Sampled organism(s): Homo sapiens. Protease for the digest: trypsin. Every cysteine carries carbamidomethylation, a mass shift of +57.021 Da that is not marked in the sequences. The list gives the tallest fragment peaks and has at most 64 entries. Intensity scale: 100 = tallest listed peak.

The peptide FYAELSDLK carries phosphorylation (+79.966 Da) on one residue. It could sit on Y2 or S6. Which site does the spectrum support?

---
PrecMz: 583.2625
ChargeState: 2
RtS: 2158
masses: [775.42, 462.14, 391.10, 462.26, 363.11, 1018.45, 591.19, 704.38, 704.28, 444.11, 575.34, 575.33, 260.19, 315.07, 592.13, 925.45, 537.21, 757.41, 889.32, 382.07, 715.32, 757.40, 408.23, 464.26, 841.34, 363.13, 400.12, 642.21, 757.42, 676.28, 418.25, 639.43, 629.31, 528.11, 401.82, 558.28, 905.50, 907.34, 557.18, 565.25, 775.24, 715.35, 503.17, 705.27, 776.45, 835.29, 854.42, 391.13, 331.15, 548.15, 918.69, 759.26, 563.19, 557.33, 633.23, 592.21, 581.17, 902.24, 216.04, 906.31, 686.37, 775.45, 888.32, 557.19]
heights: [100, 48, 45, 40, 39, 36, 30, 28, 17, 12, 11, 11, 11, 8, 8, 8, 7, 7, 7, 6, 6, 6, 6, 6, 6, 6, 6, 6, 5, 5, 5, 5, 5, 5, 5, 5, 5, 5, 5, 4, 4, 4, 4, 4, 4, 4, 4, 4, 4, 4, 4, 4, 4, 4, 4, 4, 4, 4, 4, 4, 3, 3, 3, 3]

What is seen for b2 at 391.10, b3 at 462.14 and y7 at 775.42 fits Y2 and does not fit S6. Site: Y2. Peptide: FY(ph)AELSDLK.

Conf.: 99%
Marked peaks: 260.19: y2, 315.07: internal-Y(ph)A, 363.11: a2, 391.10: b2, 444.11: internal-Y(ph)AE, 462.14: b3, 462.26: y4, 557.33: y5-H2O, 563.19: a4, 575.34: y5, 591.19: b4, 686.37: y6-H2O, 704.28: b5, 704.38: y6, 757.41: y7-H2O, 775.42: y7, 888.32: b7-H2O, 1018.45: y8